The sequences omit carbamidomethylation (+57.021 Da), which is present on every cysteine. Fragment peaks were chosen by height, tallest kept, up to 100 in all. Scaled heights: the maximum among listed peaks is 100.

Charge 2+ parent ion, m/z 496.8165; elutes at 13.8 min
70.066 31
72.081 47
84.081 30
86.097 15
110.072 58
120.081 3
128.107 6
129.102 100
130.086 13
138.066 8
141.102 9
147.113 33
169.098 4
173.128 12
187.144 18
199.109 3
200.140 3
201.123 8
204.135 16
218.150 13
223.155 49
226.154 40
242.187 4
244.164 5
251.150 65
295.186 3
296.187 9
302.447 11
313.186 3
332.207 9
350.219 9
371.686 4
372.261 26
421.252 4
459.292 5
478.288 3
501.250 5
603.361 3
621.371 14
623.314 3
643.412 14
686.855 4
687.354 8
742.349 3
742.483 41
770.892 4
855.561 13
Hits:
#1 HLVALSPKK (prob. 99%)
Chemical formula: C46H81N13O11 | Calculated monoisotopic mass: 991.6179 Da | Error: +0.6 ppm | Share of listed intensity explained: 81% | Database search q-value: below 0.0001 | Protein: Corticosteroid-binding globulin (SERPINA6, P08185) | Taxon: Homo sapiens | Neutral mass: 991.618 Da
Peaks accounted for: 70.066 [immonium P] | 72.081 [immonium V] | 84.081 [immonium K-NH3] | 86.097 [immonium L/I] | 110.072 [immonium H] | 129.102 [y1-H2O] | 130.086 [y1-NH3] | 147.113 [y1] | 173.128 [LS-CO internal] | 201.123 [LS internal] | 223.155 [a2] | 226.154 [PK internal] | 251.150 [b2] | 313.186 [SPK internal] | 332.207 [b3-H2O] | 350.219 [b3] | 372.261 [y3] | 421.252 [b4] | 459.292 [y4] | 603.361 [b6-H2O] | 621.371 [b6] | 643.412 [y6] | 742.483 [y7] | 855.561 [y8]

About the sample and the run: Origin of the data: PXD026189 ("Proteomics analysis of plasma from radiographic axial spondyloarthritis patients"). Sample source (organism): Homo sapiens. The sample: material: depleted plasma; treatment: adalimumab; clinical group: axial spondyloarthritis, non-responder. Protein cleavage by trypsin. Measured on Q Exactive HF.